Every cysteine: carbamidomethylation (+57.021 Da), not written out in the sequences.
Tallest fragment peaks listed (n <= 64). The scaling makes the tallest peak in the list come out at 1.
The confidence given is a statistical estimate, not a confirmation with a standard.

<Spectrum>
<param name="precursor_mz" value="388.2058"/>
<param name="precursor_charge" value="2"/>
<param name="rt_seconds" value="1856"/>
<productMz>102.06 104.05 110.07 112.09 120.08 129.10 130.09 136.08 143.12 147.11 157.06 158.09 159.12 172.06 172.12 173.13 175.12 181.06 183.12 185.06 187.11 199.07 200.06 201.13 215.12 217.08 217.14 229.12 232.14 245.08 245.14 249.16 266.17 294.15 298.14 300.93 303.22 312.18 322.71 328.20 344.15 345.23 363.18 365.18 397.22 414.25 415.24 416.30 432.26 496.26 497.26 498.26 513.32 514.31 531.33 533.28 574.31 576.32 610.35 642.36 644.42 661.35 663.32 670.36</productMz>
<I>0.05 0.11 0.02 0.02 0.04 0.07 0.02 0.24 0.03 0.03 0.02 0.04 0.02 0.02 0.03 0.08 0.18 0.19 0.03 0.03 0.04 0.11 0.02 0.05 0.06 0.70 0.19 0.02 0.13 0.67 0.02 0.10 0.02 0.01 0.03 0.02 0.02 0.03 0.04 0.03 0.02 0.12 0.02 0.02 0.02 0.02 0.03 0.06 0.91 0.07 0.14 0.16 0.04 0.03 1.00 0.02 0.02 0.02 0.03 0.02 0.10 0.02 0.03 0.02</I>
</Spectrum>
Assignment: DEVSLGR
How sure: firm, 99%
Molecular formula: C31H54N10O13
Theoretical neutral mass: 774.3872 Da
Precursor mass error: +12.7 ppm
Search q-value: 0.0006
Source protein: Transcription elongation factor GreA (greA, A0A2R8A0Z4)
Annotation: [(175.12, "y1 +R"), (232.14, "y2 +G"), (345.23, "y3 +L"), (432.26, "y4 +S"), (531.33, "y5 +V"), (266.17, "y5^2"), (245.08, "b2 +DE"), (344.15, "b3 +V"), (158.09, "y1-NH3"), (215.12, "y2-NH3"), (328.20, "y3-NH3"), (414.25, "y4-H2O"), (415.24, "y4-NH3"), (513.32, "y5-H2O"), (642.36, "y6-H2O"), (217.08, "a2"), (159.12, "internal VS-CO"), (173.13, "internal SL-CO"), (183.12, "internal SL-H2O"), (187.11, "internal VS"), (201.13, "internal SL"), (229.12, "internal EV"), (102.06, "Imm-E"), (112.09, "Imm-R-NH3")]

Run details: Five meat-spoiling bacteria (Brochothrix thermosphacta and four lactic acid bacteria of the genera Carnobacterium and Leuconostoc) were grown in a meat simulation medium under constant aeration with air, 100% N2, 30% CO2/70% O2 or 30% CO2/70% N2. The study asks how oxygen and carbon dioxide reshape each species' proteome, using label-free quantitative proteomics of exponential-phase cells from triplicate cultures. The sample: material: bacterial cells; medium: meat simulation medium; time: exponential growth phase. Enzyme: trypsin. Spectra were recorded on Q Exactive HF-X using HCD fragmentation.